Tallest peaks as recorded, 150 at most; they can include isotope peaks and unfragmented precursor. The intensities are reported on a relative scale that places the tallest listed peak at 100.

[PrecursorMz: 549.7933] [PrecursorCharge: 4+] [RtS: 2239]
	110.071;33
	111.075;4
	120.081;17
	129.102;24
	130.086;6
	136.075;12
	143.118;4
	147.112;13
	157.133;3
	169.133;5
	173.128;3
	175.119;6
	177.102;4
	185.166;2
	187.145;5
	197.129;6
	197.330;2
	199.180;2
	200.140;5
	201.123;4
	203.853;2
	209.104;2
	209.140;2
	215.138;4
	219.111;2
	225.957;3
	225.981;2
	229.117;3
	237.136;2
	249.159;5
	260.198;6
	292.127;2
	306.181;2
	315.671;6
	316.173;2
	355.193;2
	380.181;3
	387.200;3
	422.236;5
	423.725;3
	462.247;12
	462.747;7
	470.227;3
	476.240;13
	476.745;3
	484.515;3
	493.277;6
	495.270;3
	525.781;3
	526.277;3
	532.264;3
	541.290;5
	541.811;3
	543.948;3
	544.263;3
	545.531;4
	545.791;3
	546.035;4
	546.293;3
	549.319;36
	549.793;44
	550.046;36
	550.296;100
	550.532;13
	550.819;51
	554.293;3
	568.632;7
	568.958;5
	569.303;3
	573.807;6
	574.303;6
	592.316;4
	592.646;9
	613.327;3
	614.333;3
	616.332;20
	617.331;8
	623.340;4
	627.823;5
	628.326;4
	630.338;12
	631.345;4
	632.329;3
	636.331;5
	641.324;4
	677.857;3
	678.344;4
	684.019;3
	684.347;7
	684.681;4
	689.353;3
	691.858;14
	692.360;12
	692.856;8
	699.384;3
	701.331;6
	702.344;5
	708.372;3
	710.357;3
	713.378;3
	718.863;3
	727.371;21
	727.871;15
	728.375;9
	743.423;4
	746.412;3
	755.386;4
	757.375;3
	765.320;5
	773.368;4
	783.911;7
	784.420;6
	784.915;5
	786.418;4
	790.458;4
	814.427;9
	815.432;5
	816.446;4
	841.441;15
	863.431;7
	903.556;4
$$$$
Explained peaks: 147.112 (y1 +K), 422.236 (y3 +FQ), 493.277 (y4 +A), 630.338 (y5 +H), 315.671 (y5^2+), 743.423 (y6 +I), 573.807 (y10^2+), 623.340 (y11^2+ +V), 701.331 (b6), 814.427 (b7 +L), 476.240 (b8^2+ +H), 525.781 (b9^2+ +V), 554.293 (b10^2+ +G), 627.823 (b11^2+ +F), 691.858 (b12^2+ +Q), 727.371 (b13^2+ +A), 783.911 (b14^2+ +I), 568.632 (b15^3+ +H), 592.316 (b16^3+ +A), 641.324 (b17^3+ +F), 684.019 (b18^3+ +Q), 129.102 (y1-H2O), 130.086 (y1-NH3), 718.863 (b13-NH3^2+), 545.531 (precursor-NH3^4+), 549.793 (precursor^4+), 209.104 (HA internal), 209.140 (HV-CO internal), 219.111 (AF internal), 237.136 (HV internal), 110.071 (immonium H), 120.081 (immonium F), 111.075 (immonium H 13C), 316.173 (y5^2+ 13C), 476.745 (b8^2+ 13C), 550.046 (precursor^4+ 13C), 628.326 (b11^2+ 13C), 631.345 (y5 13C), 684.347 (b18^3+ 13C), 684.681 (b18^3+ 13C2), 692.360 (b12^2+ 13C), 692.856 (b12^2+ 13C2), 727.871 (b13^2+ 13C), 728.375 (b13^2+ 13C2), 784.420 (b14^2+ 13C), 784.915 (b14^2+ 13C2), 815.432 (b7 13C)
Candidate: FDRPGQLHVGFQAIHAFQK
Estimated probability: 99%
Formula: C102H150N30O25; Calculated mass: 2195.1388 Da; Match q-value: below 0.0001; Neutral mass: 2195.144 Da

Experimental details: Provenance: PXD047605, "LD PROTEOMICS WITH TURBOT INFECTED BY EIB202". Sample from Scophthalmus maximus. For digestion, trypsin was used. Spectra from Q Exactive HF, fragmentation method HCD.